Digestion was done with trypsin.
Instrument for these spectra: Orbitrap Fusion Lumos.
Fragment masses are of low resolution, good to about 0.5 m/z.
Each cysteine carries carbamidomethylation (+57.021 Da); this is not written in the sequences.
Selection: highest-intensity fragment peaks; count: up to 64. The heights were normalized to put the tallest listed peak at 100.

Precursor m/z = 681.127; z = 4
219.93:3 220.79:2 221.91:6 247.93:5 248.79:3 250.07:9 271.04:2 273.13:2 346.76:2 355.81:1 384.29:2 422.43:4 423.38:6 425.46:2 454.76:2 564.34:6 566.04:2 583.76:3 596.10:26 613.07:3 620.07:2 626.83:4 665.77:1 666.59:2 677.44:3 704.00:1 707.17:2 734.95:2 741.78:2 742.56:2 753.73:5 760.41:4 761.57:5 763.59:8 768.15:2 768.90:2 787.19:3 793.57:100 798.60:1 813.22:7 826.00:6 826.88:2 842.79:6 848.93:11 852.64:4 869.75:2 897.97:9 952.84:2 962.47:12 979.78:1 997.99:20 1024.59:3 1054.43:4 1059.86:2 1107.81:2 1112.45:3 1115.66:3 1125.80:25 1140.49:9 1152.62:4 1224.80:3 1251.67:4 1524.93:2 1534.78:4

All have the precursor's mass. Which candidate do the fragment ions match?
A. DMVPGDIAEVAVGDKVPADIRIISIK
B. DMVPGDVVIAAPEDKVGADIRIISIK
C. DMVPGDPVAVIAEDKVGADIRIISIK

Answer: A (DMVPGDIAEVAVGDKVPADIRIISIK). Matched b and y ions per candidate: 19 for A, 11 for B and 9 for C.

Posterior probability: 99%
Peak assignments:
1125.80  y10
997.99  y19++
962.47  y18++
897.97  y17++
1140.49  y22++
826.00  y24+++
1054.43  y20++
1224.80  y11
613.07  y11++
1524.93  y14